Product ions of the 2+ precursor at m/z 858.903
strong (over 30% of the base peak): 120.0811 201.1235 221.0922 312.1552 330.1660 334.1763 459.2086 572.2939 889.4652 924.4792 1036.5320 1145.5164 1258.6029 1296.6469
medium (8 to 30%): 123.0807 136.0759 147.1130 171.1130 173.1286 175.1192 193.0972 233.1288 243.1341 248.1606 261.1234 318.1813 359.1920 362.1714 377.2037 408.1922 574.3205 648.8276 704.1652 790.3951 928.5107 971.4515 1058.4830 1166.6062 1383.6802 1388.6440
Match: (ac)-SSLEISSSC(cam)FSLETK (confidence 99%)
Formula: C72H117N17O29S
Calculated mass: 1715.7924 Da
Bond coverage: 8 of 14
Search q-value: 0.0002
From protein: Molybdopterin synthase catalytic subunit (MOCS2, O96007)
Neutral mass: 1715.791 Da
Stretches of unproven order: S1-L3, S8-L12
Marked peaks: 147.1130 -> y1, 248.1606 -> y2, 377.2037 -> y3, 971.4515 -> y8, 1058.4830 -> y9, 1145.5164 -> y10, 1258.6029 -> y11, 330.1660 -> b3, 459.2086 -> b4, 572.2939 -> b5, 359.1920 -> y3-H2O, 312.1552 -> b3-H2O, 173.1286 -> int SL-CO, 201.1235 -> int SL, 243.1341 -> int LE, 120.0811 -> F immonium

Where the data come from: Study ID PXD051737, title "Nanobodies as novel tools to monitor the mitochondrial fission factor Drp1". Sample: Homo sapiens. Sample details: strain: HEK293; material: cell lysate pull-down (bound fraction); extract: nanotrap immunoprecipitation. Digestion enzyme: trypsin. The experiment used Q Exactive HF as its mass spectrometer. Fragments with a clear isotope pattern were recalculated as singly charged ions.